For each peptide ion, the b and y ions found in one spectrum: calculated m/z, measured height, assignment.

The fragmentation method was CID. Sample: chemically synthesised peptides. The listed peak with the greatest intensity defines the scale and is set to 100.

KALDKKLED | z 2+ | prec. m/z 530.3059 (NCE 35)
200.139;3% <b2>
263.087;2% <y2>
313.223;4% <b3>
342.724;3% <b6(2+)>
374.198;2% <y6(2+)>
376.171;4% <y3>
399.266;9% <b7(2+)>
428.250;36% <b4>
430.740;4% <y7(2+)>
463.787;100% <b8(2+)>
466.258;31% <y8(2+)>
504.266;15% <y4>
556.345;10% <b5>
632.361;35% <y5>
684.440;10% <b6>
747.388;12% <y6>
797.524;11% <b7>
860.472;24% <y7>
931.509;33% <y8>

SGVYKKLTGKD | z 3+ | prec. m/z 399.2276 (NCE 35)
134.045;5% <y1>
145.061;9% <b2>
244.129;14% <b3>
262.140;5% <y2>
267.150;12% <y5(2+)>
319.161;13% <y3>
331.198;13% <y6(2+)>
332.195;6% <b6(2+)>
388.737;27% <b7(2+)>
407.193;3% <b4>
420.209;41% <y4>
439.261;2% <b8(2+)>
467.771;25% <b9(2+)>
476.777;100% <y8(2+)>
526.311;58% <y9(2+)>
531.819;51% <b10(2+)>
533.293;33% <y5>
535.287;3% <b5>
554.822;45% <y10(2+)>
661.388;12% <y6>
663.382;15% <b6>
789.483;2% <y7>

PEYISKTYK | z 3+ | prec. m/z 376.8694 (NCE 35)
147.113;11% <y1>
206.116;2% <y3(2+)>
227.103;20% <b2>
270.163;4% <y4(2+)>
310.176;8% <y2>
313.679;10% <y5(2+)>
359.692;11% <b6(2+)>
370.221;100% <y6(2+)>
390.166;18% <b3>
410.216;4% <b7(2+)>
411.224;42% <y3>
451.753;43% <y7(2+)>
491.748;12% <b8(2+)>
503.250;17% <b4>
516.274;40% <y8(2+)>
539.319;8% <y4>
590.282;7% <b5>
626.351;21% <y5>
718.377;4% <b6>
739.435;4% <y6>

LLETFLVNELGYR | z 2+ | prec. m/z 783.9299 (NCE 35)
227.175;2% <b2>
338.182;15% <y2>
356.218;5% <b3>
376.190;1% <y6(2+)>
395.204;56% <y3>
457.266;9% <b4>
508.288;28% <y4>
555.801;2% <y9(2+)>
604.334;21% <b5>
606.325;4% <y10(2+)>
637.330;22% <y5>
670.846;12% <y11(2+)>
717.418;27% <b6>
727.388;9% <y12(2+)>
751.373;100% <y6>
816.487;31% <b7>
850.442;83% <y7>
930.529;8% <b8>
963.526;77% <y8>
1059.572;16% <b9>
1110.594;26% <y9>
1172.656;35% <b10>
1211.642;25% <y10>
1229.678;12% <b11>
1340.684;15% <y11>
1392.741;7% <b12>

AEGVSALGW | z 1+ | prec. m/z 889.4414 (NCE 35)
258.108;5% <b3>
262.119;3% <y2>
357.177;4% <b4>
375.203;7% <y3>
444.209;5% <b5>
446.240;7% <y4>
515.246;31% <b6>
533.272;20% <y5>
628.330;100% <b7>
632.340;4% <y6>
685.352;58% <b8>
689.362;20% <y7>
818.404;1% <y8>

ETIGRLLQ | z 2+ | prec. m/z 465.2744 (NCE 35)
147.076;100% <y1>
231.098;15% <b2>
260.160;68% <y2>
344.182;9% <b3>
350.229;44% <y6(2+)>
373.245;50% <y3>
392.240;15% <b7(2+)>
400.753;71% <y7(2+)>
529.346;12% <y4>
557.304;12% <b5>
586.367;94% <y5>
670.388;12% <b6>
699.451;41% <y6>
783.472;53% <b7>

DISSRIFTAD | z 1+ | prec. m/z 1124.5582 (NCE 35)
559.283;5% <b5>
672.367;2% <b6>
722.383;2% <y6>
809.415;3% <y7>
819.436;2% <b7>
896.447;4% <y8>
920.484;3% <b8>
991.521;33% <b9>
1009.531;100% <y9>

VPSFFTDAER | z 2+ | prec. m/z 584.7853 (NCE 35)
197.128;3% <b2>
284.160;2% <b3>
375.199;9% <y3>
431.229;3% <b4>
490.226;4% <y4>
535.251;100% <y9(2+)>
578.297;1% <b5>
591.273;10% <y5>
738.342;25% <y6>
794.372;5% <b7>
885.410;10% <y7>
972.442;24% <y8>
994.452;1% <b9>
1069.495;4% <y9>

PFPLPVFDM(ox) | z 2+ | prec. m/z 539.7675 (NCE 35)
166.053;2% <y1>
245.128;1% <b2>
281.080;34% <y2>
342.181;1% <b3>
428.149;42% <y3>
455.265;80% <b4>
527.217;2% <y4>
624.270;100% <y5>
651.386;53% <b6>
798.455;47% <b7>
834.407;3% <y7>
913.482;5% <b8>

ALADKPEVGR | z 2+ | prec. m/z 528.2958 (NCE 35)
175.119;39% <y1>
185.128;17% <b2>
256.166;6% <b3>
331.209;17% <y3>
343.203;22% <y6(2+)>
371.193;22% <b4>
400.717;17% <y7(2+)>
412.729;17% <b8(2+)>
436.235;61% <y8(2+)>
441.240;33% <b9(2+)>
460.251;11% <y4>
492.777;44% <y9(2+)>
499.287;22% <b5>
557.304;100% <y5>
685.399;39% <y6>
725.383;11% <b7>
800.426;17% <y7>
824.451;11% <b8>
871.463;22% <y8>
881.473;28% <b9>

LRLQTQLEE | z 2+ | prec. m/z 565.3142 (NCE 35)
270.192;9% <b2>
277.103;13% <y2>
306.695;2% <b5(2+)>
370.724;3% <b6(2+)>
383.277;4% <b3>
390.187;20% <y3>
427.266;13% <b7(2+)>
491.788;100% <b8(2+)>
508.772;18% <y8(2+)>
511.335;32% <b4>
518.246;12% <y4>
612.383;16% <b5>
619.293;19% <y5>
740.441;45% <b6>
747.352;7% <y6>
853.525;65% <b7>
860.436;16% <y7>
982.568;60% <b8>
1016.537;1% <y8>

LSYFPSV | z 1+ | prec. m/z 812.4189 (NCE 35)
302.171;100% <y3>
364.187;13% <b3>
449.239;27% <y4>
511.255;49% <b4>
608.308;11% <b5>
612.303;14% <y5>
695.340;15% <b6>
699.335;8% <y6>